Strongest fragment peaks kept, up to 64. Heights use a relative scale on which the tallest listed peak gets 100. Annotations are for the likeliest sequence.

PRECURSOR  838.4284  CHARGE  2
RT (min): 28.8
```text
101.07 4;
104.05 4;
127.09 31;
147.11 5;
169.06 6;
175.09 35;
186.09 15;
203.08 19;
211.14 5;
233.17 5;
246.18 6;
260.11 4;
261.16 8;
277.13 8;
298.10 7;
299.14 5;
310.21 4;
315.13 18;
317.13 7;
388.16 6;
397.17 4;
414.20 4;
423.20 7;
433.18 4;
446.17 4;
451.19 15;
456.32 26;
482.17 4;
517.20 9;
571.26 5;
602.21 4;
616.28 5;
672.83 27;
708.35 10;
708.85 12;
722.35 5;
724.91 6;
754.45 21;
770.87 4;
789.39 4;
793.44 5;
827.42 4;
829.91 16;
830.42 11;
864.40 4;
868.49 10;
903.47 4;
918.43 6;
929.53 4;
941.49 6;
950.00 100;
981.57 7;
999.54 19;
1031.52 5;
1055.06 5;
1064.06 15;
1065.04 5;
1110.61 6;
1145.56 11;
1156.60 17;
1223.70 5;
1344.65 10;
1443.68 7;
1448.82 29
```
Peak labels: 903.47 is y(7)+, 1344.65 is y(12)+, 672.83 is y(12)++, 708.35 is y(13)++ +A, 261.16 is b(2)+ +LF, 233.17 is a(2)+, 829.91 is precursor-NH3++, 708.85 is y(13)++ M+1
Putative peptide: LFAPTGADWDKAVER
Assignment confidence: 60%
Likely also present: AMGQEVPESHPQLELNPSNPLVK/3 at m/z 838.76, with 147.11 is y(1)+, 203.08 is b(2)+, 246.18 is y(2)+, 260.11 is b(3)+, 388.16 is b(4)+, 456.32 is y(4)+, 517.20 is b(5)+, 616.28 is b(6)+, 754.45 is y(7)+, 868.49 is y(8)+, 981.57 is y(9)+, 1223.70 is y(11)+, 1448.82 is y(13)+

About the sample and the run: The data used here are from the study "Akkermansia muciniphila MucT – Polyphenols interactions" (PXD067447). Organism: Akkermansia muciniphila ATCC BAA-835. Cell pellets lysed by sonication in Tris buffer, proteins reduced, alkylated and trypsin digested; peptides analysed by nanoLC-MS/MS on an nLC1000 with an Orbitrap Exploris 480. Proteins were digested with trypsin. Spectra from Orbitrap Exploris 480, fragmentation method HCD.